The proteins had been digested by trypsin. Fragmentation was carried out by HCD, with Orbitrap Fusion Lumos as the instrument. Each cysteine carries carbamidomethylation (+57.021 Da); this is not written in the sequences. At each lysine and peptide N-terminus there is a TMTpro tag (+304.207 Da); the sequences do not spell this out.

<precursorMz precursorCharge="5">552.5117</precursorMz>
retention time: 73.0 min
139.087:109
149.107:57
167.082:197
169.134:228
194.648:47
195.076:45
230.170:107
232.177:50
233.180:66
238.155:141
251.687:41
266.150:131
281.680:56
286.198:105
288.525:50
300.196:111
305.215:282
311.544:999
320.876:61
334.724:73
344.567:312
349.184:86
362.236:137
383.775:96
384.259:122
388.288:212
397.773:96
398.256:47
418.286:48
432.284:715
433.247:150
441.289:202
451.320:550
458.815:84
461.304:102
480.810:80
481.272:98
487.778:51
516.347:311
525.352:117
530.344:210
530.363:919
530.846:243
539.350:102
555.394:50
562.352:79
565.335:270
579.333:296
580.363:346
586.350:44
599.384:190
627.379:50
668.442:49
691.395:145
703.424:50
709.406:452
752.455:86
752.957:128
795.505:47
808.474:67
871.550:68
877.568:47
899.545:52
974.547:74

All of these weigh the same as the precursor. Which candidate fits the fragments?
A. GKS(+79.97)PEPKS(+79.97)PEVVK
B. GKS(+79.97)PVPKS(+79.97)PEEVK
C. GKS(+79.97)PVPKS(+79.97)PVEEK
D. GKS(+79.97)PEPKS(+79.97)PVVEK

Pick C, GKS(+79.97)PVPKS(+79.97)PVEEK. b and y ions that find a matching peak: 4 for A, 6 for B, 8 for C and 5 for D.

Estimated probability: 99%
Fragment ions: 451.320 (y1); 580.363 (y2); 709.406 (y3); 808.474 (y4); 362.236 (b1); 397.773 (b2(2+)); 481.272 (b3(2+)); 579.333 (b5(2+)); 562.352 (y2-18); 281.680 (y2-18(2+)); 691.395 (y3-18); 974.547 (y6-98); 487.778 (y6-98(2+)); 752.455 (y8-98(2+)); 432.284 (b3-98(2+)); 480.810 (b4-98(2+)); 530.344 (b5-98(2+)); 305.215 (tag ion); 530.846 (b5-98(2+) 13C); 752.957 (y8-98(2+) 13C)